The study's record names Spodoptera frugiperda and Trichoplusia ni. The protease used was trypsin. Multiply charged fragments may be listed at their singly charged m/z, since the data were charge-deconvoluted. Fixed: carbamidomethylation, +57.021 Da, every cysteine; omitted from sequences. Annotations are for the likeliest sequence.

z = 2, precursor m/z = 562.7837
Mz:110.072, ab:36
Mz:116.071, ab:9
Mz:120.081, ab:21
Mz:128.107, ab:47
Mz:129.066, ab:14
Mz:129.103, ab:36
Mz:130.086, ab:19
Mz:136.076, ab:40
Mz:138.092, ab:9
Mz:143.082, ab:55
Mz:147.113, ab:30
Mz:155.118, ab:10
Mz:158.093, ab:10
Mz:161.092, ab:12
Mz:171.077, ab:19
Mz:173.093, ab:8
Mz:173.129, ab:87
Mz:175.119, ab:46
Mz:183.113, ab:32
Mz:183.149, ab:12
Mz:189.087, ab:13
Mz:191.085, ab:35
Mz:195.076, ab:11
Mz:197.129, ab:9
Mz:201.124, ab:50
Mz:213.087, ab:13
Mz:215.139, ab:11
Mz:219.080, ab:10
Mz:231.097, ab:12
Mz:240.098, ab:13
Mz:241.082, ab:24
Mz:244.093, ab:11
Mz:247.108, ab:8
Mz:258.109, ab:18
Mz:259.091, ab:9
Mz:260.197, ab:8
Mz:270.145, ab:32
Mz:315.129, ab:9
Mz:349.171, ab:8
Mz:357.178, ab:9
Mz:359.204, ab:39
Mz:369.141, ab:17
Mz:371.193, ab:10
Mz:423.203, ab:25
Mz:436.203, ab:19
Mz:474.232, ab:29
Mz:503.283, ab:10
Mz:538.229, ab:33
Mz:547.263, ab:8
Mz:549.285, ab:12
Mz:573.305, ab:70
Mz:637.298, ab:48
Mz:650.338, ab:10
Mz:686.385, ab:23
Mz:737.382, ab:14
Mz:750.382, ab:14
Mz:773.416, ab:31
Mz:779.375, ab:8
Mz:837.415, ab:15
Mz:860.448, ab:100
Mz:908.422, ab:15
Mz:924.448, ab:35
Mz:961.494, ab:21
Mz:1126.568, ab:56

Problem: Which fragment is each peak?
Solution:
* 175.119 = y1 +R
* 423.203 = y3 +TM[Oxidation]
* 538.229 = y4 +D
* 637.298 = y5 +V
* 750.382 = y6 +L
* 837.415 = y7 +S
* 924.448 = y8 +S
* 201.124 = b2 +VT
* 158.093 = y1-NH3
* 359.204 = y3-CH4SO
* 474.232 = y4-CH4SO
* 686.385 = y6-CH4SO
* 773.416 = y7-CH4SO
* 860.448 = y8-CH4SO
* 961.494 = y9-CH4SO
* 183.113 = b2-H2O
* 270.145 = b3-H2O
* 357.178 = b4-H2O
* 173.129 = a2

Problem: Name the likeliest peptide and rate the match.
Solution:
  VTSSLVDTM[Oxidation]R (very high, 99%)

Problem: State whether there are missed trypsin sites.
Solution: No, none.

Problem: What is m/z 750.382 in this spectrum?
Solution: m/z 750.382 is labelled y6, which refers to the last 6 residues (LVDTMR), charge 1+.

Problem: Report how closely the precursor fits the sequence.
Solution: The error is -1.3 ppm, given a calculated m/z of 562.7844.

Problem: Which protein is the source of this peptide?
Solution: Pericentriolar material 1 protein isoform X1 (LOC118263569, A0A9R0EFY6, Spodoptera frugiperda), residues 275 to 284; it is shared, with other genes numbering 2.